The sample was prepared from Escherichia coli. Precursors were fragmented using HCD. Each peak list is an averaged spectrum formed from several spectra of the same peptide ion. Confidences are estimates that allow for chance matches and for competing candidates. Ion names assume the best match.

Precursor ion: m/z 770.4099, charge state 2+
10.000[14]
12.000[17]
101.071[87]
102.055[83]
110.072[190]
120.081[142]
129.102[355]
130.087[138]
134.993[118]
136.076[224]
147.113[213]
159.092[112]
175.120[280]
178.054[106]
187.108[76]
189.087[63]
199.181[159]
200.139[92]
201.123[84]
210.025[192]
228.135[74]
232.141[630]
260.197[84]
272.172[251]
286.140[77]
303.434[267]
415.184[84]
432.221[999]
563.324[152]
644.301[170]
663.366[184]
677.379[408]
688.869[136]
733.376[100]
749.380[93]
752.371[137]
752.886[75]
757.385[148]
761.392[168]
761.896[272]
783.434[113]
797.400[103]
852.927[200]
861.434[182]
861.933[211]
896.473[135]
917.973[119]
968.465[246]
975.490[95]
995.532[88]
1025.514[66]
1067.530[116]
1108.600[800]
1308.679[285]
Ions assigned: 175.120 y1 +R; 232.141 y2 +G; 432.221 y4 +AE; 644.301 y6 +PD; 757.385 y7 +L; 563.324 y10++ +LVR; 677.379 y12++ +VE; 286.140 b3 +GEV; 415.184 b4 +E; 783.434 b7 +LVR; 1108.600 b10 +LPD; 1308.679 b12 +AE; 995.532 y9-NH3; 761.896 prec-NH3++; 102.055 imm. E
Suggested sequence: GEVELVRLPDAEGR
Confidence in the match: near certain, 99%
Mods: none | Monoisotopic mass: 1538.8053 Da | Share of listed intensity explained: 46% | Bonds covered: 8 of 13 | Protein: Inducible ornithine decarboxylase (speF, P24169) | Residues: 638-651